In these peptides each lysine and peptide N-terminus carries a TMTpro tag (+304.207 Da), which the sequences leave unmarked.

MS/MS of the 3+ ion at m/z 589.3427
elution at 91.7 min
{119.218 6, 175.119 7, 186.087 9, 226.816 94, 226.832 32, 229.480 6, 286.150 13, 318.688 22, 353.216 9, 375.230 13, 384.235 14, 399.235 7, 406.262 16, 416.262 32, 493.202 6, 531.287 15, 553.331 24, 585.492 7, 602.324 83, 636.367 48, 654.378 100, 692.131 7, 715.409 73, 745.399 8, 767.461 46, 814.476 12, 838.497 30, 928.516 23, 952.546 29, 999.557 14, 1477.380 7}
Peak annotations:
| m/z | ion |
|---|---|
| 175.119 | y1 |
| 416.262 | y3 |
| 531.287 | y4 |
| 602.324 | y5 |
| 715.409 | y6 |
| 814.476 | y7 |
| 928.516 | y8 |
| 999.557 | y9 |
| 406.262 | b1 |
| 553.331 | b2 |
| 654.378 | b3 |
| 767.461 | b4 |
| 838.497 | b5 |
| 952.546 | b6 |
| 286.150 | y2-NH3 |
| 399.235 | y3-NH3 |
| 636.367 | b3-H2O |
| 186.087 | internal AN |
Shortlist: {"TFTIANVIADLQR": 0.99}
PTMs: only the fixed ones; Explained intensity: 72%; Bonds covered: 11 of 12; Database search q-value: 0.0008; Neutral mass: 1765.006 Da; Stretches of unproven order: L11-Q12

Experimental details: The proteins underwent trypsin digestion. Spectra from Orbitrap Fusion Lumos.